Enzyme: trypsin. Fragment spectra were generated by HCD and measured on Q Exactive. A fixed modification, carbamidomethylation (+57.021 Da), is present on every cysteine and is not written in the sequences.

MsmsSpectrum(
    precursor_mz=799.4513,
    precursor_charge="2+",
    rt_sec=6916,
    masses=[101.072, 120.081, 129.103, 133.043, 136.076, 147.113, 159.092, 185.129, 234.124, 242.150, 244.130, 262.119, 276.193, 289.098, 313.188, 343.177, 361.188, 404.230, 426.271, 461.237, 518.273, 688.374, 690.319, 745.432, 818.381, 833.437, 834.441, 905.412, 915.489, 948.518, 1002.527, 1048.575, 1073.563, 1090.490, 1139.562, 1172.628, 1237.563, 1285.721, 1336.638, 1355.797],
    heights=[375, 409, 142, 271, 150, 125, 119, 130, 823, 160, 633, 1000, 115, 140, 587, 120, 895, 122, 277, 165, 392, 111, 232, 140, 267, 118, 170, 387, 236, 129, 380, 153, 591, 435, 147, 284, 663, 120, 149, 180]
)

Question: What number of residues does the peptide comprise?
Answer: Peptide length = 17 residues.

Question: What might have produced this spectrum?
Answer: ALQLVASGAVQVGEAGK
Probability: 99%

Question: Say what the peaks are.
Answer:
101.072 → immonium Q
129.103 → y1-H2O
147.113 → y1
185.129 → b2
313.188 → b3
426.271 → b4
461.237 → y5
915.489 → y10
1002.527 → y11
1073.563 → y12
1172.628 → y13
1285.721 → y14

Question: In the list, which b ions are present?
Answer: b2, b3 and b4.

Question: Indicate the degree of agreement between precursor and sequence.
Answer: Calculated m/z 799.4490 implies an error of +2.8 ppm.

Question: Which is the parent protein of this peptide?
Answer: Trifunctional purine biosynthetic protein adenosine-3 (GART, P21872, Gallus gallus), residues 983 to 999; number of other genes with the same peptide: 2.